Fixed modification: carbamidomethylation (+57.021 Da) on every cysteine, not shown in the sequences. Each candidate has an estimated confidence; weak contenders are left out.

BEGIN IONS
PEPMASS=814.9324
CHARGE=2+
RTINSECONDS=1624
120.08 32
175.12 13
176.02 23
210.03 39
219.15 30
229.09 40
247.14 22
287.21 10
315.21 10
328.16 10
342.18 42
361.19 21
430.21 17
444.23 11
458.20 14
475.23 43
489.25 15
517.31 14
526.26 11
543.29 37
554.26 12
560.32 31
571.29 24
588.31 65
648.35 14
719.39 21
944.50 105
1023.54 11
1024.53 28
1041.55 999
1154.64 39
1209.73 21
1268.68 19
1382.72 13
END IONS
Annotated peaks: immonium F = 120.08, y1 = 175.12, a2 = 219.15, internal NN = 229.09, b2 = 247.14, internal VNN = 328.16, internal NNL = 342.18, b3 = 361.19, b4-17 = 458.20, b4 = 475.23, y5 = 517.31, a5 = 560.32, b5-17 = 571.29, b5 = 588.31, y6 = 648.35, y7 = 719.39, y9 = 944.50, y10-18 = 1023.54, y10-17 = 1024.53, y10 = 1041.55, y11 = 1154.64, y12 = 1268.68, y13 = 1382.72
Peptide call: FVNNLPPQAMGATLR (99%)
PTMs: none
Precursor error: -0.1 ppm
Explained intensity: 89%
Bonds covered: 9 of 14
Source protein: Ribosomal protein L35Ae, putative (ACA1_038130, L8GLP8)
Position in protein: 86-100
Observed mass: 1627.850 Da
Order not shown by the fragments: F1-V2, P7-Q8, G11-L14

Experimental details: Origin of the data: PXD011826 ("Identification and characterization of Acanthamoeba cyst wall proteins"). The sample analysed here came from Acanthamoeba castellanii str. Neff. Proteomic identification of cyst wall proteins of Acanthamoeba castellanii from purified mature cyst walls. Biological replicates were digested in solution or in gel with trypsin or chymotrypsin and analysed by LC-MS/MS to identify lectin families. Conditions of this sample: strain: Neff; material: purified mature cyst walls. The enzyme used for digestion was trypsin.